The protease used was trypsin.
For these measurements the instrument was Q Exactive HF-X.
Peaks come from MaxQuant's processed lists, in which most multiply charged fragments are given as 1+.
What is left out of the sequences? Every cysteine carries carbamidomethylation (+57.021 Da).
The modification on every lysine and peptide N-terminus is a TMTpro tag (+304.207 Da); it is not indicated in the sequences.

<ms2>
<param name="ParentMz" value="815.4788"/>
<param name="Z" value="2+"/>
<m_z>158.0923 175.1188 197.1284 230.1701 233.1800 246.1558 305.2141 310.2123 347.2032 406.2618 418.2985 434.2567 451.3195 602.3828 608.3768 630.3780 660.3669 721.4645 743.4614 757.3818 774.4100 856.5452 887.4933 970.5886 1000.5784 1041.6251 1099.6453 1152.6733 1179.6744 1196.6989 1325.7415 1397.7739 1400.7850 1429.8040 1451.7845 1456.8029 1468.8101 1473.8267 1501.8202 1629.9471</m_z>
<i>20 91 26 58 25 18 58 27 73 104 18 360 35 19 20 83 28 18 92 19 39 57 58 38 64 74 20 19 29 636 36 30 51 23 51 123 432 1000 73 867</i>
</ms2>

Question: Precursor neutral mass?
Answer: 1628.943 Da, where the mass equals 2 times (m/z − 1.00728).

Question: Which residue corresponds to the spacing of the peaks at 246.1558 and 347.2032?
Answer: The distance between the peaks is 101.0474, which fits the residue mass of threonine (T), 101.0477.

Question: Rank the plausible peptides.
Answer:
1) EPVILNALETAR, probability 99%

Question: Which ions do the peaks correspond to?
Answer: 175.1188 -> y1, 246.1558 -> y2, 347.2032 -> y3, 660.3669 -> y6, 774.4100 -> y7, 887.4933 -> y8, 1000.5784 -> y9, 1099.6453 -> y10, 1196.6989 -> y11, 434.2567 -> b1, 630.3780 -> b3, 743.4614 -> b4, 856.5452 -> b5, 970.5886 -> b6, 1041.6251 -> b7, 158.0923 -> y1-NH3, 757.3818 -> y7-NH3, 1179.6744 -> y11-NH3, 406.2618 -> a1, 602.3828 -> a3, 1629.9471 -> prec, 310.2123 -> int PVI, 608.3768 -> int PVILNA, 305.2141 -> cleaved tag

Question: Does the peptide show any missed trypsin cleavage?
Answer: None present.

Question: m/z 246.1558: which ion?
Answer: It is y2 at m/z 246.1558: the last 2 residues (AR), charge 1+.

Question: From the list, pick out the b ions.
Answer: b1, b3, b4, b5, b6 and b7.